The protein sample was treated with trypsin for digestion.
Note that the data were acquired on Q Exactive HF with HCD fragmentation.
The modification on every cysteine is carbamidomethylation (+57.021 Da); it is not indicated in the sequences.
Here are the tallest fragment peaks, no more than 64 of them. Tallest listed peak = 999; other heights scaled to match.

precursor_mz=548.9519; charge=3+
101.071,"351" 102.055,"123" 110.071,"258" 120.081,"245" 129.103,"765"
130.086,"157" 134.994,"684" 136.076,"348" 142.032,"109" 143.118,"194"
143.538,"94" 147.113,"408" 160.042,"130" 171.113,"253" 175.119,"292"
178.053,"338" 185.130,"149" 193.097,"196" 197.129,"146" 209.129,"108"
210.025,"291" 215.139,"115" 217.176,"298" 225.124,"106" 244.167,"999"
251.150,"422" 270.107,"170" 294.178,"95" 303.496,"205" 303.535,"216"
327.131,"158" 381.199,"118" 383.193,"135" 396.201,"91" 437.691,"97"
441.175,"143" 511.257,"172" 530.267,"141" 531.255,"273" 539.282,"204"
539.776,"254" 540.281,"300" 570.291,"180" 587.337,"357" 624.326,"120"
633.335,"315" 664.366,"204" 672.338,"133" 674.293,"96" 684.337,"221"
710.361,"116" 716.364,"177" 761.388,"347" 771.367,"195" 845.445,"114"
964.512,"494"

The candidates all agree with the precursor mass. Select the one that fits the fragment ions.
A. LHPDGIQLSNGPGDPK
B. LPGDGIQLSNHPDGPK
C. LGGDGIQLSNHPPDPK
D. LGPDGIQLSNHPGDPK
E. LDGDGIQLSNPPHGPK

It is A, LHPDGIQLSNGPGDPK.

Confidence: 99%
Fragment ions: 101.071: imm. Q; 110.071: imm. H; 129.103: y1-H2O; 130.086: y1-NH3; 147.113: y1; 244.167: y2; 251.150: b2; 270.107: internal PDG; 327.131: internal GPGD; 381.199: b7++; 383.193: internal PDGI; 511.257: y15+++; 570.291: y6; 633.335: b6; 684.337: y7; 761.388: b7; 771.367: y8